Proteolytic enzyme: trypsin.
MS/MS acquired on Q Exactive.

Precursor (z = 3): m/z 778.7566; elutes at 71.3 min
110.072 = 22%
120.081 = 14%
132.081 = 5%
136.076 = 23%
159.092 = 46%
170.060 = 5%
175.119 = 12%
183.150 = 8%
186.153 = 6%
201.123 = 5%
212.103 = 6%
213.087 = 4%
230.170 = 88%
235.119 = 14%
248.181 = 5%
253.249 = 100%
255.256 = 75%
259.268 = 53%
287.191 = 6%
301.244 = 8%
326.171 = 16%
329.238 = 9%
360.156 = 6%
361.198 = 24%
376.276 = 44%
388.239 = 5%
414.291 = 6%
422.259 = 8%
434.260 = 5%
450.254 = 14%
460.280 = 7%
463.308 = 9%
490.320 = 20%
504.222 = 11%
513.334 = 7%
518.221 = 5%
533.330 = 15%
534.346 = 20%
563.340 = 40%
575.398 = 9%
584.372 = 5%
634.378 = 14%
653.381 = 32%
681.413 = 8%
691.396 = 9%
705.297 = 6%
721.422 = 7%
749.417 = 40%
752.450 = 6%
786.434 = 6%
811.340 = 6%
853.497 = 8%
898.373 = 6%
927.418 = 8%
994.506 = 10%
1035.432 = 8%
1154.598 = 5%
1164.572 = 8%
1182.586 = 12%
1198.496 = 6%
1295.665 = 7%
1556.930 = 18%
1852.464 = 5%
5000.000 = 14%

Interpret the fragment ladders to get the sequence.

The precursor at m/z 778.7566, charge 3+, has a neutral mass of 2333.248 Da.

y ions in order from the C-terminus, measured from water plus a proton (19.018):
y1 376.276: +357.258 = K(+229.16)
y2 490.320: +114.044 = N
y3 653.381: +163.061 = Y
y4 752.450: +99.069 = V
y5 853.497: +101.047 = T
The last y ion falls 1480.76 short of MH+, which corresponds to residues not identified by this step

b ions in order from the N-terminus, measured from a proton (1.007):
b1 287.191: +286.184 = G with the terminal +229.16
b2 434.260: +147.069 = F
b3 533.330: +99.070 = V
b4 634.378: +101.048 = T
b5 691.396: +57.018 = G
b? 994.506: +303.110 = residues not identified by this step
b? 1182.586: +188.080 = a gap that may be G + M, or S + T (this step gives no order)
b? 1295.665: +113.079 = L/I

Given the precursor mass, the b ion at 1295.665 and the y ion at 853.497 break bonds that are 186.10 apart: W

What the steps support is [TMT6plex]-GFVTG[303.110][188.080]LWTVYNK[TMT6plex]; they leave the rest open. Leu and Ile weigh the same, so both are written L.

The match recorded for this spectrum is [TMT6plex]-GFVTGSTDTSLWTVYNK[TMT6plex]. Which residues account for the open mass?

STD accounts for the 303.110 gap (calc. 303.107).
TS accounts for the 188.080 gap (calc. 188.080).
Its calculated mass is 2333.231 Da, and the precursor gives 2333.248.

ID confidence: high
Fragment matches: 376.276 [y1], 490.320 [y2], 653.381 [y3], 752.450 [y4], 853.497 [y5], 287.191 [b1], 434.260 [b2], 533.330 [b3], 634.378 [b4], 691.396 [b5], 994.506 [b8], 1182.586 [b10], 1295.665 [b11], 1164.572 [b10-H2O], 120.081 [immonium F], 136.076 [immonium Y], 159.092 [immonium W], 230.170 [tag ion]